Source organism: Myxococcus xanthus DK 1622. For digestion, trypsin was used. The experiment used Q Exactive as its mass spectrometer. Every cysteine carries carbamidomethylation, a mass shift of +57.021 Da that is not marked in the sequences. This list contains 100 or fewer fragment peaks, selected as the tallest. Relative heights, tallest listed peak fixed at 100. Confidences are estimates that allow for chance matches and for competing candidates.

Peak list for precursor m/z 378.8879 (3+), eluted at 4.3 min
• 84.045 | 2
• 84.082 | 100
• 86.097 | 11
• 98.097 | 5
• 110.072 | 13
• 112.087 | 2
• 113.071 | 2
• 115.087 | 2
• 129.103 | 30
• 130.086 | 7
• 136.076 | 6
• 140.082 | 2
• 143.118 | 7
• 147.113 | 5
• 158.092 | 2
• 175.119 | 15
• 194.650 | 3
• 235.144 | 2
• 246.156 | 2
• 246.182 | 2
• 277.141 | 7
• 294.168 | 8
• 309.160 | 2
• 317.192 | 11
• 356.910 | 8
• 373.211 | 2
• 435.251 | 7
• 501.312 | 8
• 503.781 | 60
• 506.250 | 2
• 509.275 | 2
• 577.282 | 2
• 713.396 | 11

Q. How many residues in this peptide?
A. It contains 10 residues.

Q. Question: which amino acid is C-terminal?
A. R (arginine).

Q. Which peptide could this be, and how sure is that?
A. {"KHRPDAIAAR": 0.99}

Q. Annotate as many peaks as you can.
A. 175.119 = y1, 246.156 = y2, 317.192 = y3, 501.312 = y5, 713.396 = y7, 435.251 = y8++, 503.781 = y9++, 158.092 = y1-NH3, 309.160 = b5-NH3++, 373.211 = precursor-NH3+++, 294.168 = int. HR, 506.250 = int. HRPD, 84.082 = imm. K-NH3, 86.097 = imm. L/I, 110.072 = imm. H, 112.087 = imm. R-NH3